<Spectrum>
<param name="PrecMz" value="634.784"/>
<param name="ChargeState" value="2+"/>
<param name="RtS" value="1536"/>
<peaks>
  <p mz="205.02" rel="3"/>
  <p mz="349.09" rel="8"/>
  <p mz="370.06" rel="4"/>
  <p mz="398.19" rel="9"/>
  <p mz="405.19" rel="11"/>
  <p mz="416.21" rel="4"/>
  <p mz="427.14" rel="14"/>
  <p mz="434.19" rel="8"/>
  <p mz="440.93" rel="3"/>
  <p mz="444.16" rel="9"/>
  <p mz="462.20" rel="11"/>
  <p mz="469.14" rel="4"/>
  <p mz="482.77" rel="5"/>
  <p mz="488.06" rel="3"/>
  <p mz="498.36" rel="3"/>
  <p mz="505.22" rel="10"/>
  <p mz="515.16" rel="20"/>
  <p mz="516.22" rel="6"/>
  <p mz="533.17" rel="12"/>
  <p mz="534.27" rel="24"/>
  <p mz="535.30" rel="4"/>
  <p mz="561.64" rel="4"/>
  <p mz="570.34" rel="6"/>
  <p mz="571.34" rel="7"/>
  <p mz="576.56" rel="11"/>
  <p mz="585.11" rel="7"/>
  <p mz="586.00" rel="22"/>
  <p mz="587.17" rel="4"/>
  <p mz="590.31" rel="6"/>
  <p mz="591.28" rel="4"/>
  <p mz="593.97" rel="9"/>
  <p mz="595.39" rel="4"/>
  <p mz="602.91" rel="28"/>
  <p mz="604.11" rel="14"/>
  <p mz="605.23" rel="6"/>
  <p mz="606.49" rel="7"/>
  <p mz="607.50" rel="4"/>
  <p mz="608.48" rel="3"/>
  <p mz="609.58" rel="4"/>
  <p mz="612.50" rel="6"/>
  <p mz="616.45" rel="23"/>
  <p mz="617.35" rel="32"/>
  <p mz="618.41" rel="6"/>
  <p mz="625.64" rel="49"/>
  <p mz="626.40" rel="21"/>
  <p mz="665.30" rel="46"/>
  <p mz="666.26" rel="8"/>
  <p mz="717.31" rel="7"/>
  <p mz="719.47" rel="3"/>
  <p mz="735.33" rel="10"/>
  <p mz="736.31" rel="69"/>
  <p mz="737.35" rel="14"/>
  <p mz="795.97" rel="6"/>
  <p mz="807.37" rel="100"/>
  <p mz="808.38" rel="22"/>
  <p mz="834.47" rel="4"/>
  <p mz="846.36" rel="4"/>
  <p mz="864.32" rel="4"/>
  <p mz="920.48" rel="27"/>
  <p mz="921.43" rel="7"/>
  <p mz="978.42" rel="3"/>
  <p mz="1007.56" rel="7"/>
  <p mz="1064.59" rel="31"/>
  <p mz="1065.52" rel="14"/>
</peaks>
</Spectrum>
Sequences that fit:
* GM[+15.9949]GSIAAMENGSK: 80%
* GM[+15.9949]GSLAAMENGSK: 15%
Annotated peaks for the leading candidate: 807.37 is y8; 736.31 is y7; 625.64 is p-H2O++; 665.30 is y6; 1064.59 is y11; 920.48 is y9; 534.27 is y5; 808.38 is y8 iso1; 515.16 is b6-H2O; 737.35 is y7 iso1; 1065.52 is y11 iso1; 533.17 is b6; 462.20 is b5; 405.19 is y4; 505.22 is a6; 735.33 is b8; 444.16 is b5-H2O; 434.19 is a5; 349.09 is b4; 666.26 is y6 iso1; 921.43 is y9 iso1; 717.31 is b8-H2O; 1007.56 is y10; 864.32 is b9; 535.30 is y5 iso1; 846.36 is b9-H2O; 205.02 is b2; 978.42 is b10

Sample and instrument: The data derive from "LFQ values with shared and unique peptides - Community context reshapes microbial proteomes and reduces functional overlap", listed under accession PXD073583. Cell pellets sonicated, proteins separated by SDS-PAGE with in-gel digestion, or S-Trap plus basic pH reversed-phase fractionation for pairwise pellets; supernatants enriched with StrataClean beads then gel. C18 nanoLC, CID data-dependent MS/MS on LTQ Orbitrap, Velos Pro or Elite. The sample: medium: YCFA medium. Enzyme used for proteolysis: trypsin. Peptides were fragmented with CID. MS2 resolution: low (0.5 m/z tolerance).